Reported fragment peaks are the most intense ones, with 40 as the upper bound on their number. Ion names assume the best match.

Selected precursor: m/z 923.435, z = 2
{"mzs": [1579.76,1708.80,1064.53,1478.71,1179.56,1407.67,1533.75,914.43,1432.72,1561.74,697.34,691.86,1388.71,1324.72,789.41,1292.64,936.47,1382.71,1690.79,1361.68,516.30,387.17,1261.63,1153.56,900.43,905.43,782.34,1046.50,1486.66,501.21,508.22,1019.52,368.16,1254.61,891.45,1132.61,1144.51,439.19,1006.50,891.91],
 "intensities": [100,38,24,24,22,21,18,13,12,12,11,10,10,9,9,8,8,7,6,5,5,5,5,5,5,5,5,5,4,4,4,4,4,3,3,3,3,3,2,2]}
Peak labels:
- 789.41: y7
- 936.47: y8 +F
- 1064.53: y9 +Q
- 1179.56: y10 +D
- 1292.64: y11 +I
- 1407.67: y12 +S[Formyl]
- 1478.71: y13 +A
- 1579.76: y14 +T
- 1708.80: y15 +E
- 368.16: b3 +HET
- 439.19: b4 +A
- 782.34: b7 +S[Formyl]ID
- 1144.51: b10 +QFS
- 1486.66: b13 +WGV
- 1561.74: y14-H2O
- 1690.79: y15-H2O
- 914.43: parent-H2O^2
Possible sequences:
* HETAS[Formyl]IDQFSWGVANR: 0.90
Mods: formylation on S5 | Intensity explained: 68% | Bond coverage: 11 of 15 | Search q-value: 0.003 | Order not shown by the fragments: W11-V13, A14-R16

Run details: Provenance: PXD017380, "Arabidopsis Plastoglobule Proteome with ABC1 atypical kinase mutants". Organism(s): Arabidopsis thaliana. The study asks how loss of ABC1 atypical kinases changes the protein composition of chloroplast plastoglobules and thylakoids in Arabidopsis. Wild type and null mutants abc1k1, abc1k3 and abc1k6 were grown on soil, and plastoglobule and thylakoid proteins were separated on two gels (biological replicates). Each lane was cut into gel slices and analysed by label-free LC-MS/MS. Experimental condition: strain: Col-0; time: 2.5 weeks growth; medium: soil, 16 hour photoperiod. The proteins had been digested by trypsin. What were the spectra measured on? Q Exactive.